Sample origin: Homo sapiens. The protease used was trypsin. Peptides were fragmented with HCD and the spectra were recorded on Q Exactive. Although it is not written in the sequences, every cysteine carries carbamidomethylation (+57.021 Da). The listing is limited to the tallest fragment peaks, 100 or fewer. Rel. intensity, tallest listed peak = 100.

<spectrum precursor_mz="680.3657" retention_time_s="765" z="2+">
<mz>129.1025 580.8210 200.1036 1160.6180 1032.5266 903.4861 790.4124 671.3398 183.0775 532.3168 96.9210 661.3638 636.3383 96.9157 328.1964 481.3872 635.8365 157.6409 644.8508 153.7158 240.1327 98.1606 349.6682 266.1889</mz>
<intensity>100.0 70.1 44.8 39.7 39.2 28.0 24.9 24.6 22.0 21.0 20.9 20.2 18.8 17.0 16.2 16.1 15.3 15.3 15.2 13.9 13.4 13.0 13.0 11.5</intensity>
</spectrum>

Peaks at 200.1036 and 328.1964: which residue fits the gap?
For a gap of 128.0928, the match is lysine (K), with residue mass 128.0950.

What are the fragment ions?
129.10: y1-H2O; 580.82: y9 2+; 200.10: b2; 1160.62: y9; 1032.53: y8; 903.49: y7; 790.41: y6; 183.08: b2-NH3; 532.32: y4; 661.36: y5; 636.34: y10-NH3 2+; 328.20: b3; 635.84: y10-H2O 2+; 644.85: y10 2+

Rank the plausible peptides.
AQKELEEQTRK, 99%

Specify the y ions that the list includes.
y4, y5, y6, y7, y8, y9 and y10.

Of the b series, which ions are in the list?
b2 and b3.